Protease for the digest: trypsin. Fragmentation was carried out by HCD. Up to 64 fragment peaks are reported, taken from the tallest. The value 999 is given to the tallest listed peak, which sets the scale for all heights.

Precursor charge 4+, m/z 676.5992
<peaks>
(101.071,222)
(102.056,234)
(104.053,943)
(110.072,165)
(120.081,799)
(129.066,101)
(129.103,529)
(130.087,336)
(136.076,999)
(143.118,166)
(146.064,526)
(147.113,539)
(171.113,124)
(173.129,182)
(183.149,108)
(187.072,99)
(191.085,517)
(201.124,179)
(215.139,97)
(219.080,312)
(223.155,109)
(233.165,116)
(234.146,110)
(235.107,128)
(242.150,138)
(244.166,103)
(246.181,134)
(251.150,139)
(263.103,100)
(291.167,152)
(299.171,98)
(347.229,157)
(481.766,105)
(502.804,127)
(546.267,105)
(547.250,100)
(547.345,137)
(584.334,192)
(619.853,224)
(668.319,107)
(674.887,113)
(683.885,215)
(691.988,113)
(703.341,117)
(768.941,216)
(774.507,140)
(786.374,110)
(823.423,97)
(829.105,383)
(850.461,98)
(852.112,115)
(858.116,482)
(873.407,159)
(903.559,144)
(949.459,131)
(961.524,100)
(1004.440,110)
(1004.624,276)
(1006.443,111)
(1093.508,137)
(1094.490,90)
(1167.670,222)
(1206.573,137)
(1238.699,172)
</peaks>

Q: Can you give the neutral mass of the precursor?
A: M = (m/z − 1.00728) × 4 = 2702.368 Da.

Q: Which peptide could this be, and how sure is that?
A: MSGSGRELGEYGLQAYTEVKTVTVK
Estimated probability: 99%

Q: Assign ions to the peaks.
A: immonium Q 101.071; immonium E 102.056; immonium M 104.053; y1-18 129.103; y1-17 130.087; immonium Y 136.076; int(LG-28) 143.118; y1 147.113; int(LG) 171.113; int(TV-28) 173.129; int(GE) 187.072; a2 191.085; int(TV) 201.124; y4-17(2+) 215.139; b2 219.080; int(AY) 235.107; int(LQ) 242.150; y2 246.181; int(GLQ) 299.171; y3 347.229; y9(2+) 502.804; y5 547.345; y10(2+) 584.334; y11(2+) 619.853; y12(2+) 683.885; y14(2+) 768.941; y7 774.507; y23(3+) 829.105; y15(2+) 850.461; y24(3+) 858.116; y8 903.559; b10 1004.440; y10 1167.670; y11 1238.699

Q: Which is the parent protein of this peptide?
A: Aldehyde dehydrogenase, mitochondrial (ALDH2, P05091), residues 487 to 511.